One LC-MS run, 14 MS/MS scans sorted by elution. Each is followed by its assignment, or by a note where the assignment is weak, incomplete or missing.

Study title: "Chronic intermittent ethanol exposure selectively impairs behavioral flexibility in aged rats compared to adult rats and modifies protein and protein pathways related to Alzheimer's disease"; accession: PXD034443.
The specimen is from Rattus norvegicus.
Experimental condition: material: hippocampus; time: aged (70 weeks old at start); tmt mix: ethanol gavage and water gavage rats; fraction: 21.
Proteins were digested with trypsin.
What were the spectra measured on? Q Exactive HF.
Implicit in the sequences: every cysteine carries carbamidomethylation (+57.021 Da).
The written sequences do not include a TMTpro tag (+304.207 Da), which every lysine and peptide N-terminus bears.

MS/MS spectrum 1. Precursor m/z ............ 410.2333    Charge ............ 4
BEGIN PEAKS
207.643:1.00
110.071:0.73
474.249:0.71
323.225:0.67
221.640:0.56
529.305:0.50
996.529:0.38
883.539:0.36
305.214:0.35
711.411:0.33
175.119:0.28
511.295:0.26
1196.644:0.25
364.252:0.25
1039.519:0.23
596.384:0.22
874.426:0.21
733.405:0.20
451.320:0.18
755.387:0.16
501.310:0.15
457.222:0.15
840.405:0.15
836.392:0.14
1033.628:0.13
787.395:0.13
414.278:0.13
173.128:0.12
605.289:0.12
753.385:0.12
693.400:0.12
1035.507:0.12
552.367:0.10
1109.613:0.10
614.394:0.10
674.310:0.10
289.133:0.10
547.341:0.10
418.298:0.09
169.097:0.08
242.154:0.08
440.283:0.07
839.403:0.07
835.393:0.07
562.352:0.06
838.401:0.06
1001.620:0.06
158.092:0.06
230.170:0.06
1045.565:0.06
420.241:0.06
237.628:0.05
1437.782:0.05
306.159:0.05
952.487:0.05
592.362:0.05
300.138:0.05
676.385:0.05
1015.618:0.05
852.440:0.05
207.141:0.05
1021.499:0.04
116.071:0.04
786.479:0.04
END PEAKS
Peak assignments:
| m/z | ion |
|---|---|
| 110.071 | imm H |
| 305.214 | whole tag |
| 418.298 | b(1) |
| 451.320 | y(1) |
| 547.341 | b(2) |
| 552.367 | y(2) |
| 755.387 | b(4) |
| 786.479 | y(4) |
| 852.440 | b(5) |
| 883.539 | y(5) |
Best match: LEEGPPHTK with a sodium ion in place of a proton (+21.982 Da) (unlocalised) (confidence 75%); anything else (confidence 25%)

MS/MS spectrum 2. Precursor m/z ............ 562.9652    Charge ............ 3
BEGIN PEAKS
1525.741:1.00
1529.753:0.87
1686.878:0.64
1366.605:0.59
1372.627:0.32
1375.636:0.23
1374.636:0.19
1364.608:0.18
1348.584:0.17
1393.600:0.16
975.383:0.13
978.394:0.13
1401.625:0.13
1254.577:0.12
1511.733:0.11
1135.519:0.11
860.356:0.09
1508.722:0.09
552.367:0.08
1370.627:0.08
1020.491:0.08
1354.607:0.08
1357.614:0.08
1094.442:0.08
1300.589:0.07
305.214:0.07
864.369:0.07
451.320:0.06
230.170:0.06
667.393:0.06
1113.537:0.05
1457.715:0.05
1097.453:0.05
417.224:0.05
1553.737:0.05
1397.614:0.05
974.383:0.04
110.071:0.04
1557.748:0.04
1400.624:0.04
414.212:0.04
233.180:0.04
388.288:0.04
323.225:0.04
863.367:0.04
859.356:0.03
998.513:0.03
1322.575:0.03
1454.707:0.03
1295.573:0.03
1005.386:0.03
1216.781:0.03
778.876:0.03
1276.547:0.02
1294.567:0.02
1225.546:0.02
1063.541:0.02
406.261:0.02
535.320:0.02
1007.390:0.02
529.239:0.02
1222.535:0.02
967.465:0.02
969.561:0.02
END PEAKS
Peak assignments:
| m/z | ion |
|---|---|
| 305.214 | whole tag |
| 406.261 | b(1) |
| 451.320 | y(1) |
| 552.367 | y(2) |
| 967.465 | y(5) |
| 998.513 | b(6) |
| 1135.519 | b(7) |
| 1686.878 | prec |
Best match: TQSVYDDTK with a sodium ion in place of a proton (+21.982 Da) (unlocalised) (confidence 40%); anything else (confidence 60%)

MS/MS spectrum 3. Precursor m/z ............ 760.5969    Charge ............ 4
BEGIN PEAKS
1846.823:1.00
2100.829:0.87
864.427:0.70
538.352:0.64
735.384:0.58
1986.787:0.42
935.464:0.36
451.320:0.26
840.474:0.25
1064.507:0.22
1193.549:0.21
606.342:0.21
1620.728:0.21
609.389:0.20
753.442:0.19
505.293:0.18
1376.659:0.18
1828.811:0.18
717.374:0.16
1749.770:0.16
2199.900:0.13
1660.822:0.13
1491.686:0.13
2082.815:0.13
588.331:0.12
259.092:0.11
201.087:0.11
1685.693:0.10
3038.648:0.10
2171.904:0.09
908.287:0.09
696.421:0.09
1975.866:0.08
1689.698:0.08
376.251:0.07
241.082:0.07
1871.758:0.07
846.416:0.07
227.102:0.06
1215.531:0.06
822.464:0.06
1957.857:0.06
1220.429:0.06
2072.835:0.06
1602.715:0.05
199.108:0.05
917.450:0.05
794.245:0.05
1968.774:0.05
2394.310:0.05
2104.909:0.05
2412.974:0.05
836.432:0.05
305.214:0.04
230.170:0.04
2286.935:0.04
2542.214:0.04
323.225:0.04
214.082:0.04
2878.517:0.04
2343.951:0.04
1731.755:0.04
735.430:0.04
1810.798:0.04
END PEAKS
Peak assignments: no assignments
Best match: unknown

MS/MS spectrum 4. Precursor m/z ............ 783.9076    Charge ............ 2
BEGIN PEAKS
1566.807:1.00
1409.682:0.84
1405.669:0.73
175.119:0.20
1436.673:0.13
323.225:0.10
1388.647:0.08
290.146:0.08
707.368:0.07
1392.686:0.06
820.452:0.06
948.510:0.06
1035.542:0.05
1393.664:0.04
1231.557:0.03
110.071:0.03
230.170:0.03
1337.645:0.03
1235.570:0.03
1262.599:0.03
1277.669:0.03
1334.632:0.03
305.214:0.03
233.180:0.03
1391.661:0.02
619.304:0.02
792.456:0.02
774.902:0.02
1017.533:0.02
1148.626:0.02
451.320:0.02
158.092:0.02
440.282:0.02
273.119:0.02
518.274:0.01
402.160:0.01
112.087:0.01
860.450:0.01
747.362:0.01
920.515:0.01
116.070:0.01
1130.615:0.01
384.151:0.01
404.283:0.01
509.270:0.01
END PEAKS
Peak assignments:
| m/z | ion |
|---|---|
| 112.087 | imm R-NH3 |
| 158.092 | y(1)-NH3 |
| 175.119 | y(1) |
| 273.119 | y(2)-NH3 |
| 290.146 | y(2) |
| 305.214 | whole tag |
| 402.160 | y(3)-NH3 |
| 619.304 | y(5) |
| 707.368 | b(3) |
| 747.362 | y(6) |
| 774.902 | prec-H2O++ |
| 792.456 | a(4) |
| 820.452 | b(4) |
| 860.450 | y(7) |
| 920.515 | a(5) |
| 948.510 | b(5) |
| 1017.533 | b(6)-H2O |
| 1035.542 | b(6) |
| 1130.615 | b(7)-H2O |
| 1148.626 | b(7) |
| 1277.669 | b(8) |
| 1392.686 | b(9) |
| 1566.807 | prec |
Best match: QQ(-nh3)YLQSIEDR (confidence 35%); Q(-nh3)QYLQSIEDR (confidence 35%); anything else (confidence 30%)
The peaks do not settle the modification site.

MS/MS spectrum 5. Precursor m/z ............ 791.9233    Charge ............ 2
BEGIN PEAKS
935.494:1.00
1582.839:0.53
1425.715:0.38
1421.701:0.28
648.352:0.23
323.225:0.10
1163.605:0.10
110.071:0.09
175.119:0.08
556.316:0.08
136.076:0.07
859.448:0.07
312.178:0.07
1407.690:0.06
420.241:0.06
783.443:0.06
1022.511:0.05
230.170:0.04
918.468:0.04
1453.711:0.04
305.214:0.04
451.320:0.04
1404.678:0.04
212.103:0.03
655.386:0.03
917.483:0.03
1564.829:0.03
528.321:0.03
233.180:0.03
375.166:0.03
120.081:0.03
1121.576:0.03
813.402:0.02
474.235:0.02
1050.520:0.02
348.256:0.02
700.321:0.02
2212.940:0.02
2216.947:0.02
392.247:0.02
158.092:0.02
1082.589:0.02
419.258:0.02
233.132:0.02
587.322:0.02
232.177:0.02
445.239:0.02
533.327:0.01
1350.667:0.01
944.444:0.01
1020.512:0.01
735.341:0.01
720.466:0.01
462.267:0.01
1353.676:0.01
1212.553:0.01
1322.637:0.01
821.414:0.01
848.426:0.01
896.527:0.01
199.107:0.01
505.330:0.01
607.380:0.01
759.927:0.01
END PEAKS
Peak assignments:
| m/z | ion |
|---|---|
| 136.076 | imm Y |
| 158.092 | y(1)-NH3 |
| 175.119 | y(1) |
| 212.103 | int(PN) |
| 305.214 | whole tag |
| 375.166 | int(PNY) |
| 392.247 | a(1) |
| 420.241 | b(1) |
| 445.239 | y(4)-NH3 |
| 462.267 | y(4) |
| 474.235 | int(PNYV) |
| 505.330 | a(2) |
| 533.327 | b(2) |
| 587.322 | int(PNYVL) |
| 648.352 | b(3) |
| 821.414 | y(7)-NH3 |
| 859.448 | b(5) |
| 917.483 | y(8)-H2O |
| 918.468 | y(8)-NH3 |
| 935.494 | y(8) |
| 1022.511 | b(6) |
| 1050.520 | y(9) |
| 1121.576 | b(7) |
| 1163.605 | y(10) |
| 1582.839 | prec |
Best match: DLDPNYVLSSR (confidence 99%)
Chemical formula: C63[13C]7H112N16[15N]2O23
Theoretical neutral mass: 1581.8323 Da
Cleavages seen: 7 of 10
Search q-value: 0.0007

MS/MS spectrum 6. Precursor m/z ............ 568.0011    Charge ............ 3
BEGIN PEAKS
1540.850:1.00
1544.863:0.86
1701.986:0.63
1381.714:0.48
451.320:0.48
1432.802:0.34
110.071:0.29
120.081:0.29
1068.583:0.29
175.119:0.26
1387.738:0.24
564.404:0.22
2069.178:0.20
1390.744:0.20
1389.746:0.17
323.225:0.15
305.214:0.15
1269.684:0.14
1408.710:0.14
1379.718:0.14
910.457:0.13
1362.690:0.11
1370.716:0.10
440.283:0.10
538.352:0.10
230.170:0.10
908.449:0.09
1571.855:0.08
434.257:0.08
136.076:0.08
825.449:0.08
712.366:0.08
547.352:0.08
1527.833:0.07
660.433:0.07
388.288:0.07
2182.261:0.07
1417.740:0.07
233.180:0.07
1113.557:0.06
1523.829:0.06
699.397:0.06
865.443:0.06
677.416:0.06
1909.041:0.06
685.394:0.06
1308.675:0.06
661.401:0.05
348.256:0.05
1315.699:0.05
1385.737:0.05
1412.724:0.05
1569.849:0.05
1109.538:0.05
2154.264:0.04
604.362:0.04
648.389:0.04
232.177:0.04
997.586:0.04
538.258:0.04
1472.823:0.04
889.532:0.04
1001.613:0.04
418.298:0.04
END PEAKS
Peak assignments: no assignments
Best match: not identified

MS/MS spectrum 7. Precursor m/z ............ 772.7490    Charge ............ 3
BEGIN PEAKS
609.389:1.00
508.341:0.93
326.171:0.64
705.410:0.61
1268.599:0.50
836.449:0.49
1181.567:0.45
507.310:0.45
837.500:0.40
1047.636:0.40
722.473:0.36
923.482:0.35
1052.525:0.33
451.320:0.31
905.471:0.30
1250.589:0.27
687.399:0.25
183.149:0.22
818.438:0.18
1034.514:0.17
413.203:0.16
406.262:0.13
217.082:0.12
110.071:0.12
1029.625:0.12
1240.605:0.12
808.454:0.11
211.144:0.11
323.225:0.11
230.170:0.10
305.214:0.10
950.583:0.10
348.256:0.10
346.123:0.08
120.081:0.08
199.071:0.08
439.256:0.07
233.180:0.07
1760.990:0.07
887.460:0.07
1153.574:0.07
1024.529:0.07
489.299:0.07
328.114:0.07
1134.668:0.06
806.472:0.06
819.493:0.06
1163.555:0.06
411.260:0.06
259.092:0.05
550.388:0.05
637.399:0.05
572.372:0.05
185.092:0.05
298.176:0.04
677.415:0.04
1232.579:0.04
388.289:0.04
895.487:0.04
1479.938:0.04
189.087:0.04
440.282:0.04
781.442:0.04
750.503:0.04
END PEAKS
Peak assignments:
| m/z | ion |
|---|---|
| 183.149 | int(PL-CO) |
| 185.092 | int(SP) |
| 189.087 | int(SE-CO) |
| 199.071 | int(SE-H2O) |
| 211.144 | int(PL) |
| 217.082 | int(SE) |
| 259.092 | int(EE) |
| 298.176 | int(SPL) |
| 305.214 | whole tag |
| 326.171 | int(PLD) |
| 328.114 | int(SEE-H2O) |
| 346.123 | int(SEE) |
| 406.262 | b(1) |
| 413.203 | int(SPLD) |
| 439.256 | int(PLDL) |
| 451.320 | y(1) |
| 489.299 | b(2)-H2O |
| 507.310 | b(2) |
| 508.341 | y(2) |
| 609.389 | y(3) |
| 677.415 | a(4) |
| 687.399 | b(4)-H2O |
| 705.410 | b(4) |
| 722.473 | y(4) |
| 808.454 | a(5) |
| 818.438 | b(5)-H2O |
| 819.493 | y(5)-H2O |
| 836.449 | b(5) |
| 837.500 | y(5) |
| 895.487 | a(6) |
| 905.471 | b(6)-H2O |
| 923.482 | b(6) |
| 950.583 | y(6) |
| 1024.529 | a(7) |
| 1029.625 | y(7)-H2O |
| 1034.514 | b(7)-H2O |
| 1047.636 | y(7) |
| 1052.525 | b(7) |
| 1134.668 | y(8) |
| 1153.574 | a(8) |
| 1163.555 | b(8)-H2O |
| 1181.567 | b(8) |
| 1240.605 | a(9) |
| 1250.589 | b(9)-H2O |
| 1268.599 | b(9) |
Best match: TTPTMSEESPLDLTGK via the M+1 peak (confidence 99%)
Chemical formula: C87[13C]14H169N19[15N]4O35S
Theoretical neutral mass: 2314.2223 Da
Cleavages seen: 14 of 15
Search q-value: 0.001
From protein: Signal-induced proliferation-associated 1 like 3 (Sipa1l3, F1LYG2)

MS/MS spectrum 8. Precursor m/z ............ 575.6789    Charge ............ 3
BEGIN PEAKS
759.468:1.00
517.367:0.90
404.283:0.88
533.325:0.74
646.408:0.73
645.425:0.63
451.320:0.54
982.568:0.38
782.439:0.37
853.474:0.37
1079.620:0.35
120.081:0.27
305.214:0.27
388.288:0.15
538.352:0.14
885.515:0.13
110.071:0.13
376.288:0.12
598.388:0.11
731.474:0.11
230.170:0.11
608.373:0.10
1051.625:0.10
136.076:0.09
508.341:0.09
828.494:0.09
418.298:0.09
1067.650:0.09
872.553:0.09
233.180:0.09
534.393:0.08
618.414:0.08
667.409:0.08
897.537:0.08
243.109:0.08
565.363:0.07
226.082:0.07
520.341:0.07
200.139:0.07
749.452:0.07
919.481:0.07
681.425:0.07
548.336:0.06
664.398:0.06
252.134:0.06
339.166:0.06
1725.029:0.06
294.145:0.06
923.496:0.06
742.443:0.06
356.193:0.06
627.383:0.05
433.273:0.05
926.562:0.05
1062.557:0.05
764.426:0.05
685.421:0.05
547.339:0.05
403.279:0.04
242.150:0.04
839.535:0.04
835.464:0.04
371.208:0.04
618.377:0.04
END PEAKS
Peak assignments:
| m/z | ion |
|---|---|
| 120.081 | imm F |
| 242.150 | int(IQ) |
| 243.109 | int(QN) |
| 305.214 | whole tag |
| 356.193 | int(IQN) |
| 376.288 | a(1) |
| 404.283 | b(1) |
| 451.320 | y(1) |
| 517.367 | b(2) |
| 520.341 | y(2)-H2O |
| 538.352 | y(2) |
| 645.425 | b(3) |
| 667.409 | y(3)-H2O |
| 685.421 | y(3) |
| 731.474 | a(4) |
| 742.443 | b(4)-NH3 |
| 759.468 | b(4) |
| 764.426 | y(4)-H2O |
| 782.439 | y(4) |
| 835.464 | y(5)-H2O |
| 853.474 | y(5) |
| 872.553 | b(5) |
| 926.562 | b(6)-NH3 |
| 1725.029 | prec |
Best match: VIQNLAN(-nh3)FSK (confidence 75%); anything else (confidence 25%)

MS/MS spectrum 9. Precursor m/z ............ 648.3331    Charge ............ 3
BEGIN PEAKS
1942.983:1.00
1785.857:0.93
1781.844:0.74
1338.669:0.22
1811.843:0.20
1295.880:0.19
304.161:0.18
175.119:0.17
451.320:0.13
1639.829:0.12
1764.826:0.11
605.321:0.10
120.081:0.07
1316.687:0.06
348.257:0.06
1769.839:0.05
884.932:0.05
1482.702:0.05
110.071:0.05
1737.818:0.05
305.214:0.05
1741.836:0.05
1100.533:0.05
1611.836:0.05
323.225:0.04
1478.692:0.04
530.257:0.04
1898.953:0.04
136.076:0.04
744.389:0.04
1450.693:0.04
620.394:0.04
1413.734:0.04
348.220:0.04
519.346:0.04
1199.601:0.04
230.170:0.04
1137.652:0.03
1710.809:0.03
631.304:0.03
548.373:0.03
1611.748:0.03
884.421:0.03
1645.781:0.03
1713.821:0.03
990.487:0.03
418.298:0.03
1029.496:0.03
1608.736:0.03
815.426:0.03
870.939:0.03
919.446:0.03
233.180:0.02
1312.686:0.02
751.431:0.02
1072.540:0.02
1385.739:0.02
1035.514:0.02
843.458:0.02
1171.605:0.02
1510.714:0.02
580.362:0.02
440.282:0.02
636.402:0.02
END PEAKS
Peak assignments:
| m/z | ion |
|---|---|
| 175.119 | y(1) |
| 304.161 | y(2) |
| 305.214 | whole tag |
| 530.257 | y(4) |
| 631.304 | y(5) |
| 744.389 | y(6) |
| 843.458 | y(7) |
| 1029.496 | b(7) |
| 1072.540 | a(8) |
| 1100.533 | b(8) |
| 1171.605 | a(9) |
| 1199.601 | b(9) |
| 1312.686 | b(10) |
| 1316.687 | y(12) |
| 1385.739 | a(11) |
| 1413.734 | b(11) |
| 1510.714 | y(14) |
| 1611.836 | a(13) |
| 1639.829 | b(13) |
| 1942.983 | prec |
Best match: QGDMSLAAVLTPEER with a sodium ion in place of a proton (+21.982 Da) (unlocalised) (confidence 40%); anything else (confidence 60%)

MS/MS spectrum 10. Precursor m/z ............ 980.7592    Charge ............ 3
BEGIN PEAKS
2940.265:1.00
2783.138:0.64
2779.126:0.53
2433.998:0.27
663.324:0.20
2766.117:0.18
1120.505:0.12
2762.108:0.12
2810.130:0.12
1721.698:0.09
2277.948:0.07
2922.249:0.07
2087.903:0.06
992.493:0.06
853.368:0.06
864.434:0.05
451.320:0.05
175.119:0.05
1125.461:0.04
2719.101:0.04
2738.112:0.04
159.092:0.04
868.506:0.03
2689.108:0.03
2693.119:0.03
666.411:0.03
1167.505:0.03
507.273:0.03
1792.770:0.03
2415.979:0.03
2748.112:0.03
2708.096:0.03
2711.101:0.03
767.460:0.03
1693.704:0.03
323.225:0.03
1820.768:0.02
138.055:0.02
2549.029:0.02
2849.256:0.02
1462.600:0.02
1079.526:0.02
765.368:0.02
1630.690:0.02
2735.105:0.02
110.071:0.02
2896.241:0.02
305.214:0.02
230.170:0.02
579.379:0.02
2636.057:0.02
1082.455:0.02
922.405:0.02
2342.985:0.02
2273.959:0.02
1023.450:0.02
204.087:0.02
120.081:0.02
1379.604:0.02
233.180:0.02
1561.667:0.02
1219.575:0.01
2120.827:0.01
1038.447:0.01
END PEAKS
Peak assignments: no assignments
Best match: none found

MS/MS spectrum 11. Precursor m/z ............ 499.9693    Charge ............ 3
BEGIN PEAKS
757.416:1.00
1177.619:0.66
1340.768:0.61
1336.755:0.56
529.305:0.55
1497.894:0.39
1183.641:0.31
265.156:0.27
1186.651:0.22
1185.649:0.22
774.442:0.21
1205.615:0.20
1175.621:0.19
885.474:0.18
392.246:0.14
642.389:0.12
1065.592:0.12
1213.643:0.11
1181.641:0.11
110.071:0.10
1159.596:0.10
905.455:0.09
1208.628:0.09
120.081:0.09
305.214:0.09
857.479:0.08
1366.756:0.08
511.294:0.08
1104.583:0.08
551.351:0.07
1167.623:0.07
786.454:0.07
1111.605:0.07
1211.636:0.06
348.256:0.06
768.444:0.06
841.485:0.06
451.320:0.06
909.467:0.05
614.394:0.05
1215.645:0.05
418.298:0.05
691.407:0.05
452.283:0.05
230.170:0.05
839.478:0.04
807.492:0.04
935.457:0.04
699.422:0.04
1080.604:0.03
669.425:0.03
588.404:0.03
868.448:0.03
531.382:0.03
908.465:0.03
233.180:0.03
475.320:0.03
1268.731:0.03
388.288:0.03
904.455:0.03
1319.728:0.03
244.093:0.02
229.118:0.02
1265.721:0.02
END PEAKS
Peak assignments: no assignments
Best match: no confident match

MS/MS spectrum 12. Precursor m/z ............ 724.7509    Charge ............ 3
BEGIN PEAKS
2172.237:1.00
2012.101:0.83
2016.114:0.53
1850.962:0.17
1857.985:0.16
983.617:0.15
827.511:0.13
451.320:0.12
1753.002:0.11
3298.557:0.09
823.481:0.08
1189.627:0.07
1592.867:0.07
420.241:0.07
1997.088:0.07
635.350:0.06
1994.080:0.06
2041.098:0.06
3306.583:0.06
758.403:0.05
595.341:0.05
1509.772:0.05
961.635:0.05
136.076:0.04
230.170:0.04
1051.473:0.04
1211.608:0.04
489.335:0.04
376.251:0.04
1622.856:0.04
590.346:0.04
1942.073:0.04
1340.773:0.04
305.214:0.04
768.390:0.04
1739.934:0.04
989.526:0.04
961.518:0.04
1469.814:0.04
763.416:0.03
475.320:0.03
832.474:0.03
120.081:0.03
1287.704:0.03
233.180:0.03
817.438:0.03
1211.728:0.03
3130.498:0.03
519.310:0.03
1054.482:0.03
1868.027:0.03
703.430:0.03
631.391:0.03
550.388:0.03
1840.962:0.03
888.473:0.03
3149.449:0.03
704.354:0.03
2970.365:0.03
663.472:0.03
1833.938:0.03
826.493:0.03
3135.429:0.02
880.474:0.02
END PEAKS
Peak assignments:
| m/z | ion |
|---|---|
| 305.214 | whole tag |
| 420.241 | b(1) |
| 451.320 | y(1) |
| 519.310 | b(2) |
| 550.388 | y(2) |
| 590.346 | b(3) |
| 663.472 | y(3) |
| 703.430 | b(4) |
| 832.474 | b(5) |
| 961.518 | b(6) |
| 961.635 | y(6) |
| 1211.608 | b(8) |
| 1211.728 | y(8) |
| 1340.773 | y(9) |
| 1469.814 | y(10) |
| 1509.772 | b(11) |
| 1622.856 | b(12) |
| 1753.002 | y(13) |
| 2172.237 | prec |
Best match: DVAIEEIDGLQLVK + a sodium ion in place of a proton (+21.982 Da) (site open) (confidence 40%); anything else (confidence 60%)

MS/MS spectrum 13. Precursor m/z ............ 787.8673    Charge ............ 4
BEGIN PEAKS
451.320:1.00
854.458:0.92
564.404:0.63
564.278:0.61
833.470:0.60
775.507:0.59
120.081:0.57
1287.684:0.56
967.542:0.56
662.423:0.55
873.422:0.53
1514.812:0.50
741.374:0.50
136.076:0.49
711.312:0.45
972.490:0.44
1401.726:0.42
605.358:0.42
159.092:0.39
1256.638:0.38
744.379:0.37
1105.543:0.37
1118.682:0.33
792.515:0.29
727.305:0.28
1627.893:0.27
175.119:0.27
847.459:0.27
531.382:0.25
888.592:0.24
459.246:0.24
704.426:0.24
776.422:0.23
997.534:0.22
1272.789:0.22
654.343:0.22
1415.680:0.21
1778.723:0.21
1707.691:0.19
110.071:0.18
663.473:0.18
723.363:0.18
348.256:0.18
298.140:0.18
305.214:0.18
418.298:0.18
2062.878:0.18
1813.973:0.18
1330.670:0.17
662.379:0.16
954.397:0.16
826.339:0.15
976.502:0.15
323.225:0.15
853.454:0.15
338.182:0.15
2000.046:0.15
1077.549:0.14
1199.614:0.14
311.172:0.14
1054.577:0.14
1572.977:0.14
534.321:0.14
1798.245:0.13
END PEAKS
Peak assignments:
| m/z | ion |
|---|---|
| 110.071 | imm H |
| 120.081 | imm F |
| 175.119 | y(1) |
| 305.214 | whole tag |
| 459.246 | y(3) |
| 711.312 | b(3) |
| 744.379 | y(6) |
| 873.422 | y(7) |
| 972.490 | y(8) |
| 1199.614 | y(10) |
| 1256.638 | y(11) |
Best match: MCDPGM(ox)TAFEPEALGNLVEGLDFHR plus a sodium ion in place of a proton (+21.982 Da), site not determined (confidence 20%); MCDP(ox)GMTAFEPEALGNLVEGLDFHR with a sodium ion in place of a proton (+21.982 Da) (unlocalised) (confidence 15%); M(ox)CDPGMTAFEPEALGNLVEGLDFHR and a sodium ion in place of a proton (+21.982 Da), position not fixed by the fragments (confidence 5%); anything else (confidence 60%)
The peaks do not settle the modification site.

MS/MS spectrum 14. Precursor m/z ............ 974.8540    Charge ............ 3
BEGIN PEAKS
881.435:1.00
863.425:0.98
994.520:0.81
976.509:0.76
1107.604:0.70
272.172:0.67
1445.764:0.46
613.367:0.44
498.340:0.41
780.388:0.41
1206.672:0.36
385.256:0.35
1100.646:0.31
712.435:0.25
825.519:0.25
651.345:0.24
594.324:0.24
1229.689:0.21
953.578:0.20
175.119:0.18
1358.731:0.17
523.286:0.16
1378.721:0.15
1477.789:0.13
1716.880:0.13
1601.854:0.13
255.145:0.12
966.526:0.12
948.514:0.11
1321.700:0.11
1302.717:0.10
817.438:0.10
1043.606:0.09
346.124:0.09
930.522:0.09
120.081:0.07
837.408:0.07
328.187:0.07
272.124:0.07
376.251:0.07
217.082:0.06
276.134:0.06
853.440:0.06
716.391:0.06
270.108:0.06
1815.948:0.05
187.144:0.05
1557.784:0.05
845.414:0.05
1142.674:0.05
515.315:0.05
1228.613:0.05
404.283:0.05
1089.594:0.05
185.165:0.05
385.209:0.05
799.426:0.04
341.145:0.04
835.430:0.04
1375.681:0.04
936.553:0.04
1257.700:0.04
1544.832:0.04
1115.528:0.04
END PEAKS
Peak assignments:
| m/z | ion |
|---|---|
| 120.081 | imm F |
| 175.119 | y(1) |
| 217.082 | int(SE) |
| 255.145 | y(2)-NH3 |
| 272.124 | int(VDG) |
| 272.172 | y(2) |
| 276.134 | int(FQ) |
| 328.187 | int(LVD) |
| 346.124 | int(SEE) |
| 376.251 | b(1) |
| 385.209 | int(LVDG) |
| 385.256 | y(3) |
| 498.340 | y(4) |
| 523.286 | b(2) |
| 594.324 | b(3) |
| 613.367 | y(5) |
| 651.345 | b(4) |
| 712.435 | y(6) |
| 716.391 | b(5)-CH4SO |
| 780.388 | b(5) |
| 817.438 | b(6)-CH4SO |
| 825.519 | y(7) |
| 853.440 | a(6) |
| 863.425 | b(6)-H2O |
| 881.435 | b(6) |
| 930.522 | b(7)-CH4SO |
| 936.553 | y(8)-NH3 |
| 953.578 | y(8) |
| 966.526 | a(7) |
| 976.509 | b(7)-H2O |
| 994.520 | b(7) |
| 1043.606 | b(8)-CH4SO |
| 1089.594 | b(8)-H2O |
| 1100.646 | y(9) |
| 1107.604 | b(8) |
| 1142.674 | b(9)-CH4SO |
| 1206.672 | b(9) |
| 1229.689 | y(10) |
| 1257.700 | b(10)-CH4SO |
| 1321.700 | b(10) |
| 1358.731 | y(11) |
| 1378.721 | b(11) |
| 1445.764 | y(12) |
| 1477.789 | b(12) |
| 1544.832 | y(13) |
| 1601.854 | y(14) |
| 1716.880 | y(15) |
| 1815.948 | y(16) |
Best match: AM(ox)AGETILVDGVSEEFQLVDLLPR (confidence 99%)
Chemical formula: C123[13C]7H213N29[15N]2O42S
Theoretical neutral mass: 2921.5381 Da
Cleavages seen: 23 of 23
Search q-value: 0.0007
From protein: Tenascin-R (Tnr, Q05546)